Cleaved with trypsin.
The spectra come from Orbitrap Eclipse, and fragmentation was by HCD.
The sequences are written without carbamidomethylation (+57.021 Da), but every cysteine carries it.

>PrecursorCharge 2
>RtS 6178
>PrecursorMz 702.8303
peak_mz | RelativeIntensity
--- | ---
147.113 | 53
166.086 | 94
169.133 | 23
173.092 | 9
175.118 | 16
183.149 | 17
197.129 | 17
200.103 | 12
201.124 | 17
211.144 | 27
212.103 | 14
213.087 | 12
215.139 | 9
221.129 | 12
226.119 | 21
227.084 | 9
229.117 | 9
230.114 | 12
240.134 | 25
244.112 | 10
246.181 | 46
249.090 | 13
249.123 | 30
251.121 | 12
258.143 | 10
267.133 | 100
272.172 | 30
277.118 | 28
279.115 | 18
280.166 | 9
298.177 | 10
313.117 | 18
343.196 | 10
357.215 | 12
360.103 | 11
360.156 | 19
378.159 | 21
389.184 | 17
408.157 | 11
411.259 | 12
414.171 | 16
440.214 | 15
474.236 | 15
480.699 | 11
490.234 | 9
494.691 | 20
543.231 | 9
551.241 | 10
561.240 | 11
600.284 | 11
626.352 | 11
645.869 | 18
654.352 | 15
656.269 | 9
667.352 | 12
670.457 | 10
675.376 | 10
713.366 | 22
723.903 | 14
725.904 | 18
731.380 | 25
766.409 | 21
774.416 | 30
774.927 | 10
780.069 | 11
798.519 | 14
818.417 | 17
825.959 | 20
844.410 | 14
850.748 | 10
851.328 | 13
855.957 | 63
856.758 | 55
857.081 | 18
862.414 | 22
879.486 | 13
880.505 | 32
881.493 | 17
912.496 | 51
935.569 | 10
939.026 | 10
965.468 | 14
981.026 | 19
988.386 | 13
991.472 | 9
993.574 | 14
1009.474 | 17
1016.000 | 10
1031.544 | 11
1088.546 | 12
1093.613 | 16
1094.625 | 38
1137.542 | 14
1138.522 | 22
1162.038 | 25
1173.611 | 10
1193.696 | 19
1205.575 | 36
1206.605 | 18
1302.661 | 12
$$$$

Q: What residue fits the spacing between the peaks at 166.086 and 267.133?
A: The separation is 101.047, consistent with threonine (T) at residue mass 101.048.

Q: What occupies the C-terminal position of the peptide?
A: Phenylalanine (F).

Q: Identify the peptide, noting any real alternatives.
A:
1. EKMTQIMFETF, probability 99%

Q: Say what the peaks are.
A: 267.133 is y2 | 166.086 is y1 | 249.123 is y2-H2O | 731.380 is b6 | 240.134 is b2-H2O | 1138.522 is b9 | 713.366 is b6-H2O | 862.414 is b7 | 389.184 is b3 | 1009.474 is b8 | 474.236 is int(MTQI) | 844.410 is b7-H2O | 408.157 is int(MFE) | 600.284 is b5-H2O | 343.196 is int(TQI) | 258.143 is b2 | 656.269 is y5-H2O | 490.234 is b4 | 991.472 is b8-H2O

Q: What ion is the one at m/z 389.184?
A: The signal at m/z 389.184 corresponds to b3, namely the first 3 residues (EKM), charge 1+.

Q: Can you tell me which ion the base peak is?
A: Ion: y2. m/z: 267.133. Corresponds to the last 2 residues (TF), charge 1+.

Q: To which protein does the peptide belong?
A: Actin, cytoplasmic 1 (ACTB, P48975), residues 117 to 127 (shared; other genes: 13).

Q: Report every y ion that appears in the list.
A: y1 and y2.